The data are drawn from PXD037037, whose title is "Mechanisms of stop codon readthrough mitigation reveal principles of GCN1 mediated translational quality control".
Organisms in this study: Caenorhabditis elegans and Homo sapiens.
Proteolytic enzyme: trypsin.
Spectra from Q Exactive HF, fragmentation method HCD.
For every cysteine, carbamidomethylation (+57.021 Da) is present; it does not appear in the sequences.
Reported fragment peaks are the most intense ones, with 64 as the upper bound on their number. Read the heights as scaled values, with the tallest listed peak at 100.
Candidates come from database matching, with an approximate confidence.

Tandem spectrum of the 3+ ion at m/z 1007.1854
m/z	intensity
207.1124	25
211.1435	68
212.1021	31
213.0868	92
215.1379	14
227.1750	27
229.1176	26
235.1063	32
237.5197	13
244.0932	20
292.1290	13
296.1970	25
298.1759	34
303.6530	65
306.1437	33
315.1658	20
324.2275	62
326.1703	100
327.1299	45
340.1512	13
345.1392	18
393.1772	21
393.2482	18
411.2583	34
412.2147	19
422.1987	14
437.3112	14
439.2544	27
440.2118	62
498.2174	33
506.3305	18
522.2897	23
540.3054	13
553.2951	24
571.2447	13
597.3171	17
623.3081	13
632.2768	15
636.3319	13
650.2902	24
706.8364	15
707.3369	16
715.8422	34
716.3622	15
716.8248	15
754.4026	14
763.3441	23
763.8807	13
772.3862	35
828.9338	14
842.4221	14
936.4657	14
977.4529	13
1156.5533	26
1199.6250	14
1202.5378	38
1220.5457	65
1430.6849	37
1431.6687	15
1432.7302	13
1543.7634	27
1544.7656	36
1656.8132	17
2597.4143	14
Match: ENTLMFM[Oxidation]HLSPILLLSLNPDIITGFSS (85%) / ENTLM[Oxidation]FMHLSPILLLSLNPDIITGFSS (5%)
PTMs: oxidation on M7
Matched intensity: 55%
Cleavages seen: 9 of 26
Source protein: NADH-ubiquinone oxidoreductase chain 4 (MT-ND4, P03905)
Residues the ladder does not order: E1-N2, L4-S10, P11-I12, L15-N18, P19-I22, T23-G24, F25-S27
Ion assignments for the first candidate: 340.1512 y3, 498.2174 y5, 936.4657 y9, 244.0932 b2, 345.1392 b3, 1220.5457 b10, 1430.6849 b12, 715.8422 b12²⁺, 1543.7634 b13, 772.3862 b13²⁺, 828.9338 b14²⁺, 327.1299 b3-H2O, 440.2118 b4-H2O, 1156.5533 b10-CH4SO, 1202.5378 b10-H2O, 650.2902 b11-H2O²⁺, 706.8364 b12-H2O²⁺, 707.3369 b12-NH3²⁺, 763.8807 b13-NH3²⁺, 292.1290 int GFS, 298.1759 int LSP, 306.1437 int TGF, 315.1658 int SLN, 324.2275 int PIL, 326.1703 int PDI, 393.1772 int TGFS, 411.2583 int LSPI, 437.3112 int PILL, 439.2544 int PDII, 540.3054 int PDIIT, 1544.7656 b13+i